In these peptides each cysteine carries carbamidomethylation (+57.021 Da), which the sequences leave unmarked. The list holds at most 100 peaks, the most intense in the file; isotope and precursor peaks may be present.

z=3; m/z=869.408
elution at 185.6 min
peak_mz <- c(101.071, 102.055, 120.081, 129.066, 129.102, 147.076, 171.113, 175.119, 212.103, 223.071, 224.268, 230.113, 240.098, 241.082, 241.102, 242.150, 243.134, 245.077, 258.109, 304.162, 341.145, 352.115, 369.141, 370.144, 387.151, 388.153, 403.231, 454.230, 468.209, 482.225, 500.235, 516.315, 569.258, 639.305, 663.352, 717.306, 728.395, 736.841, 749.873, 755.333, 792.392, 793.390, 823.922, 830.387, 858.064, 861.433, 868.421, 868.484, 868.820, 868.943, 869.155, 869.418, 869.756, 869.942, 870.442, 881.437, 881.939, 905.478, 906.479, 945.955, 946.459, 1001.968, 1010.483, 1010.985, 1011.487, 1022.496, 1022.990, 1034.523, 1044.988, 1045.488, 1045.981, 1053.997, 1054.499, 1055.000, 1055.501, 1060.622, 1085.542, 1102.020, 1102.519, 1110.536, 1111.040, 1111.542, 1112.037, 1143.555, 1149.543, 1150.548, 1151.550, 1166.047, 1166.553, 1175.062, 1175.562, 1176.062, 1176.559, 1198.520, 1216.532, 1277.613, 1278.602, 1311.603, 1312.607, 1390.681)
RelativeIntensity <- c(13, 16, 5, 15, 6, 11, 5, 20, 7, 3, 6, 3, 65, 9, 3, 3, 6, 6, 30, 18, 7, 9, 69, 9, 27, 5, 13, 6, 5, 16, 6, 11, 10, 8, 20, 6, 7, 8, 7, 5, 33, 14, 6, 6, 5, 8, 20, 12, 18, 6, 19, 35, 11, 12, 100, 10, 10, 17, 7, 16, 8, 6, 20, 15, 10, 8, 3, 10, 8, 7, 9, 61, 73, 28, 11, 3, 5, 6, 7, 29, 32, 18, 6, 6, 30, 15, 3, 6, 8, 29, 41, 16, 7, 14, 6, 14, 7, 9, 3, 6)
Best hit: EQELSEEDKQLQDELEM(+15.99)LVER (prob. 0.99)
Modified residues: oxidation on M17
Elemental formula: C107H176N28O45S
Monoisotopic mass: 2605.2065 Da
Source protein: 26S proteasome non-ATPase regulatory subunit 2 (PSMD2, Q13200)
Protein positions: 42-62
Measured neutral mass: 2605.202 Da
Ions assigned:
- Q immonium, 101.071
- a1+, 102.055
- y1+, 175.119
- a2+, 230.113
- b2-H2O+, 240.098
- b2-NH3+, 241.082
- b2-H2O+ isotope, 241.102
- internal-QL, 242.150
- internal-EL, 243.134
- internal-ED, 245.077
- b2+, 258.109
- y2+, 304.162
- b3-H2O+, 369.141
- b3-H2O+ isotope, 370.144
- b3+, 387.151
- b3+ isotope, 388.153
- y3+, 403.231
- b4-H2O+, 482.225
- b4+, 500.235
- y4+, 516.315
- b5-H2O+, 569.258
- y10++, 639.305
- y5+, 663.352
- y6-CH4SO+, 728.395
- y6+, 792.392
- y6+ isotope, 793.390
- y13++, 823.922
- y14++, 881.437
- y14++ isotope, 881.939
- y7+, 905.478
- y7+ isotope, 906.479
- y15++, 945.955
- y15++ isotope, 946.459
- y16-NH3++, 1001.968
- y16++, 1010.483
- y16++ isotope, 1010.985
- y16++ 2nd isotope, 1011.487
- y8+, 1034.523
- y17-H2O++, 1044.988
- y17-H2O++ isotope, 1045.488
- y17-H2O++ 2nd isotope, 1045.981
- y17++, 1053.997
- y17++ isotope, 1054.499
- y17++ 2nd isotope, 1055.000
- y17++ 3rd isotope, 1055.501
- y9-CH4SO+, 1085.542
- y18-NH3++, 1102.020
- y18-NH3++ isotope, 1102.519
- y18++, 1110.536
- y18++ isotope, 1111.040
- y18++ 2nd isotope, 1111.542
- y18++ 3rd isotope, 1112.037
- y9+, 1149.543
- y9+ isotope, 1150.548
- y9+ 2nd isotope, 1151.550
- y19-H2O++, 1166.047
- y19-H2O++ isotope, 1166.553
- y19++, 1175.062
- y19++ isotope, 1175.562
- y19++ 2nd isotope, 1176.062
- y19++ 3rd isotope, 1176.559
- b10-H2O+, 1198.520
- b10+, 1216.532
- y10+, 1277.613
- b11-H2O+, 1311.603
- b11-H2O+ isotope, 1312.607
- y11+, 1390.681

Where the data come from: The biological material was derived from Homo sapiens. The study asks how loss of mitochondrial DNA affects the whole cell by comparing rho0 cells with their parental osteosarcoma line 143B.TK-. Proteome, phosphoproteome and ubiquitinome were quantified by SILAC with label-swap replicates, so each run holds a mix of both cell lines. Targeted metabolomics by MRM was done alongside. Sample details: material: cells; strain: 143B.TK- and its rho0 derivative (mixed); method: SILAC labelling, Q Exactive; silac mix: rho0 cells versus parental 143B.TK- cells. Digested with trypsin. Fragmentation technique: HCD.